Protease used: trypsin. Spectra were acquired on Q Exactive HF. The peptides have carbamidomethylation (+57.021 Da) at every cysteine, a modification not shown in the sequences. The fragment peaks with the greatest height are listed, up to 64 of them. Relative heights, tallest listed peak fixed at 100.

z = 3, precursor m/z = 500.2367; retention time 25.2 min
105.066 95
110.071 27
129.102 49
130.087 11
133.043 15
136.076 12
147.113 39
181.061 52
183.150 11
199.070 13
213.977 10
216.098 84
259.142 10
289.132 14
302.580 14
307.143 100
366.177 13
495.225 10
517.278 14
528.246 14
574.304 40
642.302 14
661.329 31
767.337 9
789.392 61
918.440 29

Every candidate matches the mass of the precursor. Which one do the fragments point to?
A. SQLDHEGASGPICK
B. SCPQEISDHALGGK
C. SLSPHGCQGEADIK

SQLDHEGASGPICK, labeled A. Looking at matched b and y ions, we get 12 for A, 1 for B and 1 for C.

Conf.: 99%
Annotated peaks: 147.113 -> y1; 307.143 -> y2; 517.278 -> y4; 259.142 -> y4^2; 574.304 -> y5; 661.329 -> y6; 789.392 -> y8; 918.440 -> y9; 528.246 -> y10^2; 642.302 -> y12^2; 216.098 -> b2; 767.337 -> b7; 129.102 -> y1-H2O; 130.087 -> y1-NH3; 289.132 -> y2-H2O; 199.070 -> b2-NH3; 366.177 -> internal LDH; 110.071 -> imm. H; 133.043 -> imm. C(cam)